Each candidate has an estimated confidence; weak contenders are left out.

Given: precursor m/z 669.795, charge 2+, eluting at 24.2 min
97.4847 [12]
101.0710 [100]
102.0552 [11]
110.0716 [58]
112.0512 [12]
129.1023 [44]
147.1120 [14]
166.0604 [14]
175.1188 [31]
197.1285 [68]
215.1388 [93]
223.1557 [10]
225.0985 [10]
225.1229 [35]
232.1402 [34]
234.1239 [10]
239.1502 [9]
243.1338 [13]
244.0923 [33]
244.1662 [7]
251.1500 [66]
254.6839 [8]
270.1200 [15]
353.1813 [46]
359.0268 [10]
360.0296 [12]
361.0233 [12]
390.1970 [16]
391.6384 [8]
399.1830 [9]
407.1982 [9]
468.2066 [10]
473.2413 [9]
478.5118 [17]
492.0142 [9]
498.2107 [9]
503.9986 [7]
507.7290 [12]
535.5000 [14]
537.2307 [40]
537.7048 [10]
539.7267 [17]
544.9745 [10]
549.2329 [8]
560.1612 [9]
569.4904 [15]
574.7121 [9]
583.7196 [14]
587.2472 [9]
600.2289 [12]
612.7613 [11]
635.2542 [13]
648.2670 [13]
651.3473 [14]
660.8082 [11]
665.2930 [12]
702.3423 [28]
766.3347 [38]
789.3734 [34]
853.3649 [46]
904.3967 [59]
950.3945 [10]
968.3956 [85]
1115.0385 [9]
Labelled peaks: 147.1120 -> y1, 390.1970 -> y3, 537.2307 -> y4, 665.2930 -> y5, 766.3347 -> y6, 853.3649 -> y7, 968.3956 -> y8, 243.1338 -> b2, 129.1023 -> y1-H2O, 648.2670 -> y5-NH3, 702.3423 -> y6-CH4SO, 789.3734 -> y7-CH4SO, 904.3967 -> y8-CH4SO, 950.3945 -> y8-H2O, 539.7267 -> y9-H2O 2+, 225.1229 -> b2-H2O, 353.1813 -> b3-H2O, 468.2066 -> b4-H2O, 102.0552 -> a1, 215.1388 -> a2, 101.0710 -> immonium Q
Proposed peptides:
#1 ELQDSTQM[Oxidation]NEK (prob. 99%)
Elemental formula: C52H87N15O24S; Calculated mass: 1337.5769 Da; Bonds covered: 8 of 10; Protein: Cullin-2 (Cul2, Q9D4H8); Protein's organism: Mus musculus

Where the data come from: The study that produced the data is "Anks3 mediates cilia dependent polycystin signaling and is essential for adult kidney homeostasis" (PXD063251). Derived from Mus musculus. Anti-Anks3 immunoprecipitation with Protein G magnetic beads; SDS-PAGE, 75 kDa band excised, in-gel reduction, alkylation and trypsin digestion; nanoACQUITY C18 nanoLC, Orbitrap HCD MS/MS, label-free quantitation, triplicate injections. Recorded for this sample: strain: Pkd1 flox/flox; Pax8rtTA; TetOCre; material: primary kidney cell culture; extract: anti-Anks3 immunoprecipitate, 75 kDa gel band. Enzyme used for proteolysis: trypsin. Tandem mass spectra were obtained on Q Exactive Plus.